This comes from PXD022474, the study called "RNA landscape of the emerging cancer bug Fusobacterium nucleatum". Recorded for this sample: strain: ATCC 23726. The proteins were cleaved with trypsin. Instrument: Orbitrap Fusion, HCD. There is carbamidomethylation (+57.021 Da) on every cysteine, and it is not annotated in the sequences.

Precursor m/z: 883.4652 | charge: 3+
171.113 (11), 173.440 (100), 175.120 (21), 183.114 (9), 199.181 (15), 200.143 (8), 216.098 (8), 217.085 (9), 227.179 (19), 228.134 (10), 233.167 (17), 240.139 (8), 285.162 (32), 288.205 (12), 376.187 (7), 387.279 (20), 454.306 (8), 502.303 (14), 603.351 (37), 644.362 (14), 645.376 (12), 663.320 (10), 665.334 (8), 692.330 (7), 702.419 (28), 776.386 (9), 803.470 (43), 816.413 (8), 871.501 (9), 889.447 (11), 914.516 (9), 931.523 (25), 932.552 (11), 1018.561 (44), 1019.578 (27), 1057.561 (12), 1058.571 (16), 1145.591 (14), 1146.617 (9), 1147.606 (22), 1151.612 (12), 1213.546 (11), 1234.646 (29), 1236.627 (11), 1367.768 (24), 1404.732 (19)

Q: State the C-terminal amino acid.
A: Residue: arginine (R).

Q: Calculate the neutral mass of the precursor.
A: It is 2647.374 Da, since (m/z − 1.00728) × 3 gives that value.

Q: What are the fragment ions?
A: internal-GL = 171.113; y1+ = 175.120; a2+ = 199.181; internal-SQ = 216.098; internal-SE = 217.085; b2+ = 227.179; internal-IN = 228.134; y2+ = 288.205; y3+ = 387.279; b4+ = 454.306; y4+ = 502.303; y5+ = 603.351; y6+ = 702.419; y7+ = 803.470; y8+ = 931.523; y9+ = 1018.561; b10+ = 1145.591; y10+ = 1147.606; y11+ = 1234.646

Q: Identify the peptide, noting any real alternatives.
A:
1. ILINLM[Oxidation]TSQDVGLSESQTVTDVIR, probability 99%